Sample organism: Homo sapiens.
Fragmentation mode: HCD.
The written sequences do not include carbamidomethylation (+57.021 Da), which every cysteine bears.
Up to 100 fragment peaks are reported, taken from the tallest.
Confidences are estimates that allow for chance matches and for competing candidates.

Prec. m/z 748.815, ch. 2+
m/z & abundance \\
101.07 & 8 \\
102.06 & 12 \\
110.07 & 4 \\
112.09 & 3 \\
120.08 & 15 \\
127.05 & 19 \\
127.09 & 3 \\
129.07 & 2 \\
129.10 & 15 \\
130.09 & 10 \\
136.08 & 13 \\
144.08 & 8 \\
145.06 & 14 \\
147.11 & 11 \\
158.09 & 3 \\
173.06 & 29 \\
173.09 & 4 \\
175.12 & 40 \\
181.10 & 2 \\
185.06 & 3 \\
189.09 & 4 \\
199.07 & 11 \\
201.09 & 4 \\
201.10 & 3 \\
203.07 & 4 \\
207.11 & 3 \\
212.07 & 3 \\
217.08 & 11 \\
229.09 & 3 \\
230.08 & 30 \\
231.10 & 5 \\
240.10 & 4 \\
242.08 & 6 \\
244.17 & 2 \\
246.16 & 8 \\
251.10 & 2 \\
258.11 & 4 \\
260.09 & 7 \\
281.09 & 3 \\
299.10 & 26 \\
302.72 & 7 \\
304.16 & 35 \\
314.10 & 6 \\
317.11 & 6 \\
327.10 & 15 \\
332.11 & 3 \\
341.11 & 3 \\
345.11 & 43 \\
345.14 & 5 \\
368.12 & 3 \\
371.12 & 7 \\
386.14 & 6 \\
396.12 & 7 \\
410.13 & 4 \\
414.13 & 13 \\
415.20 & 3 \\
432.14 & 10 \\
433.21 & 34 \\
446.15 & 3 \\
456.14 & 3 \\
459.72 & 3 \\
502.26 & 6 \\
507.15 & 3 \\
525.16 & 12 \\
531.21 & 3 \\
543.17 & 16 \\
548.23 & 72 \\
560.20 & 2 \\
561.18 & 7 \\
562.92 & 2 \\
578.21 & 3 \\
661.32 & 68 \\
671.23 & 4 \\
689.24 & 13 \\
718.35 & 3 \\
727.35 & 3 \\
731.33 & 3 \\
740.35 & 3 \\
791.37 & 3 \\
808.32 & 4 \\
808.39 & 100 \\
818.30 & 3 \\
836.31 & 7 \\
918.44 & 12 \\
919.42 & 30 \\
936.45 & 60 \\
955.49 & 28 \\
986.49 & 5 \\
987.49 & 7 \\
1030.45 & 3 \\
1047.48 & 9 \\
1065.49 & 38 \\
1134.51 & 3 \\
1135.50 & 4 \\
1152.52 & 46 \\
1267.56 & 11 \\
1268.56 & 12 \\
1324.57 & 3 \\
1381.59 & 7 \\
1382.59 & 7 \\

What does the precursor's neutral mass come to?
(m/z − 1.00728) × 2 = 1495.615 Da.

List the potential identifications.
{"DGGDSEQFIDEER": "confident, 99%"}

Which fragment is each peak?
Imm-Q at 101.07 | Imm-E at 102.06 | Imm-R-17 at 112.09 | Imm-F at 120.08 | a2 at 145.06 | y1-17 at 158.09 | b2 at 173.06 | y1 at 175.12 | int DS-18 at 185.06 | int SE-28 at 189.09 | int SE-18 at 199.07 | int DS at 203.07 | b3-18 at 212.07 | int SE at 217.08 | b3 at 230.08 | int EQ-18 at 240.10 | int GDS-18 at 242.08 | int EQ at 258.11 | int GDS at 260.09 | y2 at 304.16 | int DSE-18 at 314.10 | a4 at 317.11 | b4-18 at 327.10 | int DSE at 332.11 | b4 at 345.11 | int SEQ at 345.14 | b5-18 at 414.13 | y3-18 at 415.20 | b5 at 432.14 | y3 at 433.21 | y7-18^2+ at 459.72 | y4-17 at 531.21 | b6-18 at 543.17 | y4 at 548.23 | b6 at 561.18 | y5 at 661.32 | b7-18 at 671.23 | b7 at 689.24 | y6-17 at 791.37 | a8 at 808.32 | y6 at 808.39 | b8-18 at 818.30 | b8 at 836.31 | y7-18 at 918.44 | y7-17 at 919.42 | y7 at 936.45 | y8-18 at 1047.48 | y8 at 1065.49 | y9-18 at 1134.51 | y9-17 at 1135.50 | y9 at 1152.52 | y10 at 1267.56 | y10 isotope at 1268.56 | y11 at 1324.57 | y12 at 1381.59 | y12 isotope at 1382.59